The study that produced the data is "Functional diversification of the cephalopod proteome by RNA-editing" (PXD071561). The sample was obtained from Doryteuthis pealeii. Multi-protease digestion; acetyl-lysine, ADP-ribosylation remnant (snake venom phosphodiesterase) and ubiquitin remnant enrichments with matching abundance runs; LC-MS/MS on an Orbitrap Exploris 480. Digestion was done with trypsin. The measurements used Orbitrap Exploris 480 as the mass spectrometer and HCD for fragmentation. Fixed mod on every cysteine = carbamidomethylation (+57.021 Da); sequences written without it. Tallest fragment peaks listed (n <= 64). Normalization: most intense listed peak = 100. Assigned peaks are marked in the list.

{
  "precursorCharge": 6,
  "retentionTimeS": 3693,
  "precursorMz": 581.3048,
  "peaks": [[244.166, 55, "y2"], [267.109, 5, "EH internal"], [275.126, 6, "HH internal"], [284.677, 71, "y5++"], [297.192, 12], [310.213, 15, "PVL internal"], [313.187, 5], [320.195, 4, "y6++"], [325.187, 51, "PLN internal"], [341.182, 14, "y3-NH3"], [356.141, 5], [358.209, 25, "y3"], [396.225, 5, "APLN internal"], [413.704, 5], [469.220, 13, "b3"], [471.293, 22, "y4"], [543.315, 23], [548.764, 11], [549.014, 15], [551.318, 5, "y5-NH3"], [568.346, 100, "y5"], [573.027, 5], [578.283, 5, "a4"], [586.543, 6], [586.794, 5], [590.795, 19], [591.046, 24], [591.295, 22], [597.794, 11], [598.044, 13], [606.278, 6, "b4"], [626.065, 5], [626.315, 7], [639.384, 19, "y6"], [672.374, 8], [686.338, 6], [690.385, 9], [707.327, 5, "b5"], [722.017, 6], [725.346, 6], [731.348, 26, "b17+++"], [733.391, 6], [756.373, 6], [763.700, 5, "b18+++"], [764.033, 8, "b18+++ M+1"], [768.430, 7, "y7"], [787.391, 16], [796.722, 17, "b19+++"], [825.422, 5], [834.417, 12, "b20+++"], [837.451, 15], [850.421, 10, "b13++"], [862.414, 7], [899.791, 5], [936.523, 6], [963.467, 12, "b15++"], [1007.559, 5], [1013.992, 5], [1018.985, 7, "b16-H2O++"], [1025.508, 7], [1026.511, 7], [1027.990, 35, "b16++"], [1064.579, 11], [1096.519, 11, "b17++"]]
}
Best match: IW[Dioxidation]HHTFYNELRVAPEEHPVLLTEAPLNPK (very likely, 85%)
Modified residues: dioxidation on W2
Calculated mass: 3481.7783 Da
Precursor error: +2.0 ppm
Intensity explained: 64%
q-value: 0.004
Protein match: Beta actin (A4D0I0)
Residues: 85-113
Observed mass: 3481.785 Da
Residues the ladder does not order: I1-H3, F6-A13, P14-E15, L21-T22, P28-K29